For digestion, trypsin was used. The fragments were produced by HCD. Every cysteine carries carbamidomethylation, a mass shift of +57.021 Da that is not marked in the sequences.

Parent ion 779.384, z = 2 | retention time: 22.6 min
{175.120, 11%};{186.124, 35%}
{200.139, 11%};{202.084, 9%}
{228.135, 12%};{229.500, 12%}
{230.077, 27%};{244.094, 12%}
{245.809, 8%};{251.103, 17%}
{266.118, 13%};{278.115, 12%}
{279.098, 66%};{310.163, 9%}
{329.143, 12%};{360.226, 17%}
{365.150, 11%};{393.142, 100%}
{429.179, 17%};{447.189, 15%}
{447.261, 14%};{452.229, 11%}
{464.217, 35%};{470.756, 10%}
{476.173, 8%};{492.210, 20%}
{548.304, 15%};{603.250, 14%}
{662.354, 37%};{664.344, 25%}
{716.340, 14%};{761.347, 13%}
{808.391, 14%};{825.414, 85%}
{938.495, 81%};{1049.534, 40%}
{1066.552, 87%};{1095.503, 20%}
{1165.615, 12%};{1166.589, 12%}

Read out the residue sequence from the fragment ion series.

The neutral mass is 1556.753 Da for the 2+ precursor at m/z 779.384.

Reading the y ions from the C-terminus, with water plus a proton (19.018) as the start:
y? 360.226: +341.208 = unidentified residues
y? 447.261: +87.035 = S
y? 548.304: +101.043 = T
y? 662.354: +114.050 = N
y? 825.414: +163.060 = Y
y? 938.495: +113.081 = L/I
y? 1066.552: +128.057 = Q
y? 1165.615: +99.063 = V
MH+ exceeds the last y ion by 392.15, corresponding to unidentified residues

b fragments, read from the N-terminus, starting with one proton (1.007):
b2 279.098: +278.091 = perhaps D + Y, or F + M, or M + M(+15.99) (order unknown)
b3 393.142: +114.044 = N
b4 492.210: +99.068 = V

What the steps support is [278.091]NVQLYNTS[341.208]; they leave the rest open. L is written for L/I.

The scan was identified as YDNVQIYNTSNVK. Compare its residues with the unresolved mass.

278.091 = YD (calculated 278.090)
341.208 = NVK (calculated 341.206)
Calculated mass 1556.747 Da; observed 1556.753 Da.

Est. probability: 99%
Ions assigned:
200.139	internal VQ-CO
202.084	internal SN
228.135	internal VQ
230.077	internal DN
251.103	a2
278.115	internal YN
279.098	b2
360.226	y3
365.150	a3
393.142	b3
447.261	y4
464.217	a4
492.210	b4
548.304	y5
603.250	b5-NH3
662.354	y6
808.391	y7-NH3
825.414	y7
938.495	y8
1049.534	y9-NH3
1066.552	y9
1165.615	y10